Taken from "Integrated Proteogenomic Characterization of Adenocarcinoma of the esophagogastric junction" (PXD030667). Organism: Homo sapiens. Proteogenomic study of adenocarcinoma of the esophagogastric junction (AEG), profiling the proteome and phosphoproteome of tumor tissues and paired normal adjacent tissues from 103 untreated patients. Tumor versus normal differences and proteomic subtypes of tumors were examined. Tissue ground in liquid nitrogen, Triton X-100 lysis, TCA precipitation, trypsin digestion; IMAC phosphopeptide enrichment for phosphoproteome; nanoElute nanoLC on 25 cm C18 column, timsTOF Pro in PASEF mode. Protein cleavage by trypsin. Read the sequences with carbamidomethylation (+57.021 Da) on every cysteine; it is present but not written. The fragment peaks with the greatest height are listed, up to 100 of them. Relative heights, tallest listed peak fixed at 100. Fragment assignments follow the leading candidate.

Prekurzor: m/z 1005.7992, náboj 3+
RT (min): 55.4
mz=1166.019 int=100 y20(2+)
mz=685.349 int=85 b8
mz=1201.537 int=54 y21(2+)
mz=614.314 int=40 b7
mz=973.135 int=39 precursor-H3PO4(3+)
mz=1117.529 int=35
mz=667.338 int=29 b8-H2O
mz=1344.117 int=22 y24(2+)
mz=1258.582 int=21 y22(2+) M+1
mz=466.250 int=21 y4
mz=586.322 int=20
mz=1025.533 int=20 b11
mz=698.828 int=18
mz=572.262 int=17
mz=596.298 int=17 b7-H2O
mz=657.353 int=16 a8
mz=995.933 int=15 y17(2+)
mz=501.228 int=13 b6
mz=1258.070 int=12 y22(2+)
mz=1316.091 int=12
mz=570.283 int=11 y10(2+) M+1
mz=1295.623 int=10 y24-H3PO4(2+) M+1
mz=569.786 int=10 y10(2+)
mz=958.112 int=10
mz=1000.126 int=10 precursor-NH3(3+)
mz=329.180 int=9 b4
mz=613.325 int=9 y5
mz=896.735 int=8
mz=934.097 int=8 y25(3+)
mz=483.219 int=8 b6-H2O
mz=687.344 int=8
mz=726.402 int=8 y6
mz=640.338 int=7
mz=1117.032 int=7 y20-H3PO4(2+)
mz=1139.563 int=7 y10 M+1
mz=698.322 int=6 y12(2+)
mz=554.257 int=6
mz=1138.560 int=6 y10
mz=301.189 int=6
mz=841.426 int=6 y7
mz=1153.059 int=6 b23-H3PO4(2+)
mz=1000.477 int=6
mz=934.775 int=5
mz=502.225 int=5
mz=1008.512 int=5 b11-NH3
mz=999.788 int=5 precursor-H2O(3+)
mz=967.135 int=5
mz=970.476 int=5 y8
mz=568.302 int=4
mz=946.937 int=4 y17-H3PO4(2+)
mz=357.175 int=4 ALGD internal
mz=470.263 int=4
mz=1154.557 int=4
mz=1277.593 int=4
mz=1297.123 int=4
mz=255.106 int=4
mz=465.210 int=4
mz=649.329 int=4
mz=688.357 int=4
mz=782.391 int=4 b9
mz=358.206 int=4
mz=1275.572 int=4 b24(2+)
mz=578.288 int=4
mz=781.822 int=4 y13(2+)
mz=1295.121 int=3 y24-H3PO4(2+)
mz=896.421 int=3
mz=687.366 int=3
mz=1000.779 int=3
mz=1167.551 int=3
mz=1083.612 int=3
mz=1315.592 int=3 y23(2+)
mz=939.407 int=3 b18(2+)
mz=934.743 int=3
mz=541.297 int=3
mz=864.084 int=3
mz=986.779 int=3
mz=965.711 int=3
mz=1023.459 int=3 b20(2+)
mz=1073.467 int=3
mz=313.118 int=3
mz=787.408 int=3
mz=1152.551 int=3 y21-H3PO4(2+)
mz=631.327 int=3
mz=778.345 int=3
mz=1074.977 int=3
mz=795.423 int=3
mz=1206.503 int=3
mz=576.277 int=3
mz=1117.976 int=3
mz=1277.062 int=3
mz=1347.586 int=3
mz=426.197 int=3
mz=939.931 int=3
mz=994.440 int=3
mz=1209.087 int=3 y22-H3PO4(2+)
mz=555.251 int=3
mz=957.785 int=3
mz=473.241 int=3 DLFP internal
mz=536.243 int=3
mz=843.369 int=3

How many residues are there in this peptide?
Its length is 28 residues.

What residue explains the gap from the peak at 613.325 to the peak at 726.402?
Peak-to-peak difference 113.077; matches leucine or isoleucine (L/I), residue mass 113.084.

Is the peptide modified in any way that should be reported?
Yes, the peptide has phosphorylation on S16.

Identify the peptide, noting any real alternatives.
1) GSALGDLAPSRPPSFS(ph)PCPAEDLFPGHR (very likely)
2) GSALGDLAPSRPPS(ph)FSPCPAEDLFPGHR (long shot)